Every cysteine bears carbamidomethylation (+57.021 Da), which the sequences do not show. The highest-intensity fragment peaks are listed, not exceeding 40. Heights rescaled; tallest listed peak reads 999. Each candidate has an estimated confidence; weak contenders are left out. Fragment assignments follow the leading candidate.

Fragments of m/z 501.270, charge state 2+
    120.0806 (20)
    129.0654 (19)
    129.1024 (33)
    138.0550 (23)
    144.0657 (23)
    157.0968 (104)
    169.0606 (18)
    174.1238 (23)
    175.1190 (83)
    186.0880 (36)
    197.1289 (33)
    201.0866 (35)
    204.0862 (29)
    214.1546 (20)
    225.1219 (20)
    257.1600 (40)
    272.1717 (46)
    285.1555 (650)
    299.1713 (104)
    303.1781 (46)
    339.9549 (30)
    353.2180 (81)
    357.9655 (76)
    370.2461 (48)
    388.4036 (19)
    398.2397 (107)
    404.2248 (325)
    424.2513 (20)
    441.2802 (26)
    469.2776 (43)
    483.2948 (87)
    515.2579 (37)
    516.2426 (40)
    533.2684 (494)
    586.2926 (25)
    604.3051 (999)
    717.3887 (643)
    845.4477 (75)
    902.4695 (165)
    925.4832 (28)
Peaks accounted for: 175.1190: y(1) +R, 303.1781: y(2) +Q, 404.2248: y(3) +T, 533.2684: y(4) +E, 604.3051: y(5) +A, 717.3887: y(6) +L, 845.4477: y(7) +Q, 902.4695: y(8) +G, 157.0968: b(2) +VG, 285.1555: b(3) +Q, 398.2397: b(4) +L, 469.2776: b(5) +A, 515.2579: y(4)-H2O, 516.2426: y(4)-NH3, 586.2926: y(5)-H2O, 129.1024: a(2), 257.1600: a(3), 370.2461: a(4), 441.2802: a(5), 186.0880: int GQ, 201.0866: int AE, 299.1713: int GQL
Sequence: VGQLAETQR
Certainty: 99%
Modified residues: none | Molecular formula: C41H72N14O15 | Explained intensity: 87% | Backbone bonds with an ion: 8 of 8

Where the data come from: The biological material was derived from Homo sapiens. The data were collected using HCD fragmentation.